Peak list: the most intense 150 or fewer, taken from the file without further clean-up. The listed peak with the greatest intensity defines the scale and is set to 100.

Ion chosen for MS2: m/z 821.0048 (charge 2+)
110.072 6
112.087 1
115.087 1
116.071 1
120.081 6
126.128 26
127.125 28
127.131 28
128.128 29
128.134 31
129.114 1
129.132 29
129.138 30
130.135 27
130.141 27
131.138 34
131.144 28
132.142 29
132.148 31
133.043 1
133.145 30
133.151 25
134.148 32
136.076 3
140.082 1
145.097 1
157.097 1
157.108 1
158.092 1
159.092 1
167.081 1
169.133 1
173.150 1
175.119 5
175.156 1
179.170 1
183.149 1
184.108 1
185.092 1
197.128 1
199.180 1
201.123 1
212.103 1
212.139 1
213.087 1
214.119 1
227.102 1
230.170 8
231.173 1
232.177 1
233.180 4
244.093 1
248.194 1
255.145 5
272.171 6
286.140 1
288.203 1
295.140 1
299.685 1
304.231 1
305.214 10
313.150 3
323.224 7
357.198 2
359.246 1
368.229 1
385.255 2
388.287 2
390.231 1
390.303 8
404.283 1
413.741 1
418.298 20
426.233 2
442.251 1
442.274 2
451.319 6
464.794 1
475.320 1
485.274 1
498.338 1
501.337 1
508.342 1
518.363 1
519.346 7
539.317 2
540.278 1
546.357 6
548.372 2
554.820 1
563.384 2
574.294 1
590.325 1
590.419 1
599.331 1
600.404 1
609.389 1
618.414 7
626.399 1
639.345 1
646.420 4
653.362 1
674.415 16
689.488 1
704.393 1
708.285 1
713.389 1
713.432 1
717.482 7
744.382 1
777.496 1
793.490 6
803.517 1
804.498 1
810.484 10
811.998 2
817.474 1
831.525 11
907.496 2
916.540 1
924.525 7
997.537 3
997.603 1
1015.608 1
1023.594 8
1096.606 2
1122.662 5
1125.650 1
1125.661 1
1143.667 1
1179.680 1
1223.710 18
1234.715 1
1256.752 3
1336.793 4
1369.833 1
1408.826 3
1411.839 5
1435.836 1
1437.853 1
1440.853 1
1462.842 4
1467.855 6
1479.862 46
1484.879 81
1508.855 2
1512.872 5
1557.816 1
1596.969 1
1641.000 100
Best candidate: (+304.21)-LTVVNPSQLLPR (prob. 99%)
Theoretical neutral mass: 1639.9946 Da
Precursor mass error: +0.3 ppm
Share of listed intensity explained: 71%
Bond coverage: 11 of 11
Protein match: Cullin-associated NEDD8-dissociated protein 1-like (LOC103051252, A0A9F5MQ10)
Position in protein: 963-974
Protein's organism: Python bivittatus
Order not fixed by the main ion series: none
Identified fragments:
112.087 → Imm-R-NH3
126.128 → tag reporter
127.125 → tag reporter
127.131 → tag reporter
128.128 → tag reporter
128.134 → tag reporter
129.114 → Imm-R
129.132 → tag reporter
129.138 → tag reporter
130.135 → tag reporter
130.141 → tag reporter
131.138 → tag reporter
131.144 → tag reporter
132.142 → tag reporter
132.148 → tag reporter
133.145 → tag reporter
133.151 → tag reporter
134.148 → tag reporter
157.108 → y1-H2O
158.092 → y1-NH3
175.119 → y1
255.145 → y2-NH3
272.171 → y2
295.140 → int PSQ-H2O
305.214 → whole tag
313.150 → int PSQ
368.229 → y3-NH3
385.255 → y3
390.303 → a1
418.298 → b1
426.233 → int PSQL
498.338 → y4
501.337 → b2-H2O
519.346 → b2
539.317 → int PSQLL
590.419 → a3
600.404 → b3-H2O
618.414 → b3
626.399 → y5
689.488 → a4
713.432 → y6
717.482 → b4
810.484 → y7
811.998 → precursor-H2O²⁺
831.525 → b5
907.496 → y8-NH3
924.525 → y8
997.603 → b7-H2O
1015.608 → b7
1023.594 → y9
1122.662 → y10
1125.650 → b8-H2O
1143.667 → b8
1223.710 → y11
1256.752 → b9
1369.833 → b10
1641.000 → precursor

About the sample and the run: This sample is of Python bivittatus origin. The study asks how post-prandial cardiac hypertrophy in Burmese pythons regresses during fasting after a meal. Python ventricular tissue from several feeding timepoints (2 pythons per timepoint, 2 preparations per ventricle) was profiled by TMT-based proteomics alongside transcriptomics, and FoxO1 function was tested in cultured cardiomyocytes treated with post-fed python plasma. Sample details: material: heart ventricle tissue; mixed: pooled feeding timepoints (TMT multiplex). The protease used was trypsin. Measured on Q Exactive HF-X. Processing: isotope clusters collapsed and converted to charge 1; other peaks left as measured.